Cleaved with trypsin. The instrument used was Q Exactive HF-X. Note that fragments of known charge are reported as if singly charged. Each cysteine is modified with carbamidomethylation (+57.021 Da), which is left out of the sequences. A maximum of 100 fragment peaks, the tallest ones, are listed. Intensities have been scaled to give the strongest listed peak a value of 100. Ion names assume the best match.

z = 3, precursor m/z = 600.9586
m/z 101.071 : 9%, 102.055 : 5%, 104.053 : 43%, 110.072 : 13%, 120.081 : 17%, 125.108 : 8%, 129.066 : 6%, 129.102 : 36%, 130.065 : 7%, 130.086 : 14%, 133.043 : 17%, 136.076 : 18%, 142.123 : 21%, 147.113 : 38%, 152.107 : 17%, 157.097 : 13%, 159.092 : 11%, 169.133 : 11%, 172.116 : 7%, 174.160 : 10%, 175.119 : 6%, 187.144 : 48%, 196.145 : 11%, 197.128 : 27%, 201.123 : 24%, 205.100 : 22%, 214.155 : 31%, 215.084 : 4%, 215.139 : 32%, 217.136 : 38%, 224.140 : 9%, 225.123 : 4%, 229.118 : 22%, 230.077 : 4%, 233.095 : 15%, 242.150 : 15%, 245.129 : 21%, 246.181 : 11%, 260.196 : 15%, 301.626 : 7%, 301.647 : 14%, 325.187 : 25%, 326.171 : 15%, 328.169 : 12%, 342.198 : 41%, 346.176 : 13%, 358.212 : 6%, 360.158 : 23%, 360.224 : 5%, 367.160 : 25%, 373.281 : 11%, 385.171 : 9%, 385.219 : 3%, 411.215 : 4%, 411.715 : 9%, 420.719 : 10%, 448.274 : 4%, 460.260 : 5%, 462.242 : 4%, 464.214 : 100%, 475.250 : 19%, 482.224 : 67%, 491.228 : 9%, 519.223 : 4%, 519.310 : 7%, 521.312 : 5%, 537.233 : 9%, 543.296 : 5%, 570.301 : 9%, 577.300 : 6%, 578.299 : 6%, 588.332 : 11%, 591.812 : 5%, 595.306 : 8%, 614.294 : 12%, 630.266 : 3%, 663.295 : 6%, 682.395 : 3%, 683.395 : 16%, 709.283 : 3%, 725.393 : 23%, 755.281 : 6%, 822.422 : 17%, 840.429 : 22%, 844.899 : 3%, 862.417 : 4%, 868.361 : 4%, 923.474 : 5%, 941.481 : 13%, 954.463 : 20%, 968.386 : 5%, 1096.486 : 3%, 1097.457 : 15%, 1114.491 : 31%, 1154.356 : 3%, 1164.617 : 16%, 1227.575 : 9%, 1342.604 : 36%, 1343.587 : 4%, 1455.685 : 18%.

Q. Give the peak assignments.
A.
| m/z | ion |
|---|---|
| 147.11 | y(1) |
| 246.18 | y(2) |
| 360.22 | y(3) |
| 475.25 | y(4) |
| 588.33 | y(5) |
| 725.39 | y(6) |
| 840.43 | y(7) |
| 954.46 | y(8) |
| 1114.49 | y(9) |
| 1227.58 | y(10) |
| 614.29 | y(10)++ |
| 1342.60 | y(11) |
| 1455.69 | y(12) |
| 215.14 | b(2) |
| 346.18 | b(3) |
| 129.10 | y(1)-H2O |
| 130.09 | y(1)-NH3 |
| 1096.49 | y(9)-H2O |
| 1097.46 | y(9)-NH3 |
| 663.30 | y(11)-NH3++ |
| 197.13 | b(2)-H2O |
| 328.17 | b(3)-H2O |
| 187.14 | a(2) |
| 360.16 | int. MLD |
| 104.05 | imm M |
| 110.07 | imm H |
| 133.04 | imm C(cam) |

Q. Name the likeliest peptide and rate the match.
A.
1. LTMLDLCNN[Deamidated]HIDNVK	good, 95%

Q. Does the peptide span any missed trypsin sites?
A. No missed cleavages.